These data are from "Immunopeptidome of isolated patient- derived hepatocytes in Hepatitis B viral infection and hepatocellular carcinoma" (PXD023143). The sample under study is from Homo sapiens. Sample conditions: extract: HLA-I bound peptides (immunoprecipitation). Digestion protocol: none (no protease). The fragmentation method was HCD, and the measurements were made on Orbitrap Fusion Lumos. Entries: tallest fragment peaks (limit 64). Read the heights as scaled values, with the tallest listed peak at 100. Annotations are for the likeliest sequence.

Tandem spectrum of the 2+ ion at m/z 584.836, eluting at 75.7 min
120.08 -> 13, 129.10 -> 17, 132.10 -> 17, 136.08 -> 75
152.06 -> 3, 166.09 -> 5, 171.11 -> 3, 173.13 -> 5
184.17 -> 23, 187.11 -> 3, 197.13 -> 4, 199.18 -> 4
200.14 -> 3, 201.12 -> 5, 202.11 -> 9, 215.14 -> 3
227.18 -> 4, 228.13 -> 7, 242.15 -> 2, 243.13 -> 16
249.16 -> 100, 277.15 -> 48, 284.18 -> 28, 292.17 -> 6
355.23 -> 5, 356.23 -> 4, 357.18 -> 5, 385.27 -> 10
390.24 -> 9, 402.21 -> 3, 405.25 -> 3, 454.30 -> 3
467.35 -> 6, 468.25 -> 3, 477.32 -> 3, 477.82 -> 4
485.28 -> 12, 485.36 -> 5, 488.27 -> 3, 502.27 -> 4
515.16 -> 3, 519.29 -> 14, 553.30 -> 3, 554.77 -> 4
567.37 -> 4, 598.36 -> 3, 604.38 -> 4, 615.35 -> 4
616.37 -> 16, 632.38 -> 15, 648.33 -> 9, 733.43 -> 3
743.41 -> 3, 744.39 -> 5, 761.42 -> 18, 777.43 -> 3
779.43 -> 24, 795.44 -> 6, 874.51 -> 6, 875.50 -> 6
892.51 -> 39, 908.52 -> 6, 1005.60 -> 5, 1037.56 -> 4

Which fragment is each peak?
ion	m/z
y1	132.10
immonium Y	136.08
LL-CO internal	199.18
NL-CO internal	200.14
LL internal	227.18
NL internal	228.13
y2-H2O	243.13
a2	249.16
b2	277.15
YK internal	292.17
KNL internal	356.23
NLE internal	357.18
b3	390.24
LYK internal	405.25
y4	488.27
LYKN internal	519.29
b4	553.30
y5-H2O	598.36
y5	616.37
y6-H2O	761.42
b6-H2O	777.43
y6	779.43
b6	795.44
y7-H2O	874.51
y7	892.51
b7	908.52
y8	1005.60
b8	1037.56

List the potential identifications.
YLLYKNLEL
Match probability: 0.99
Lower-ranked matches: none

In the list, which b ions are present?
b2, b3, b4, b6, b7 and b8.

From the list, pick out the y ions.
y1, y4, y5, y6, y7 and y8.